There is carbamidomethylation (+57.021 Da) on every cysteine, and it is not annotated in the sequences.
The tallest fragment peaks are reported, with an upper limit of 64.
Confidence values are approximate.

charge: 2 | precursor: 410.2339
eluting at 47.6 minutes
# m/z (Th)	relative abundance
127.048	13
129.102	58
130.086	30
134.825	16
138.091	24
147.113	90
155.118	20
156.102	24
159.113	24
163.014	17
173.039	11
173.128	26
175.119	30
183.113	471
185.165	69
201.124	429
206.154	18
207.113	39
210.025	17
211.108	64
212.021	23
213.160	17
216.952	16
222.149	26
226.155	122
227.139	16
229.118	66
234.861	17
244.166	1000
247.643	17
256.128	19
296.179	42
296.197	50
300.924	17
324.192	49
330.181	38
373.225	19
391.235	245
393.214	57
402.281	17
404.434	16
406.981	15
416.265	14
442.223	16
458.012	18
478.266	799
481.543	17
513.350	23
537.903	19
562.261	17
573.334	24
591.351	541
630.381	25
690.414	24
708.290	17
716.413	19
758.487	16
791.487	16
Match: EVISFPK
Chance of being right: 99%
Also possible: none close
Modified residues: none | Elemental formula: C39H62N8O11 | Theoretical neutral mass: 818.4538 Da | Mass error: -0.7 ppm | Cleavages seen: 6 of 6 | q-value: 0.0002 | Organism: Dehalococcoides mccartyi | Order not shown by the fragments: none
Matched peaks: 129.102: y1-H2O | 130.086: y1-NH3 | 147.113: y1 | 185.165: int. VI-CO | 201.124: a2 | 211.108: b2-H2O | 213.160: int. VI | 226.155: y2-H2O | 227.139: y2-NH3 | 229.118: b2 | 244.166: y2 | 296.179: y5^2 | 324.192: b3-H2O | 373.225: y3-H2O | 391.235: y3 | 478.266: y4 | 573.334: y5-H2O | 591.351: y5 | 690.414: y6

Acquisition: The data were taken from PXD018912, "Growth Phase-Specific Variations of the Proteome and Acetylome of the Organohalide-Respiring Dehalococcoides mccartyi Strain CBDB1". The origin of the sample is Dehalococcoides mccartyi CBDB1. Urea lysis with freeze/thaw and sonication, DTT/IAA, trypsin digestion, C18 desalting; acetyl-lysine peptides enriched with PTMScan antibody beads; nanoLC C18 100 min gradient, Orbitrap Fusion or Q Exactive HF, HCD data-dependent acquisition. The sample: strain: CBDB1; material: cells; medium: carbonate-buffered synthetic medium with acetate, hydrogen and 1,2,3-trichlorobenzene. Digestion of the proteins employed trypsin.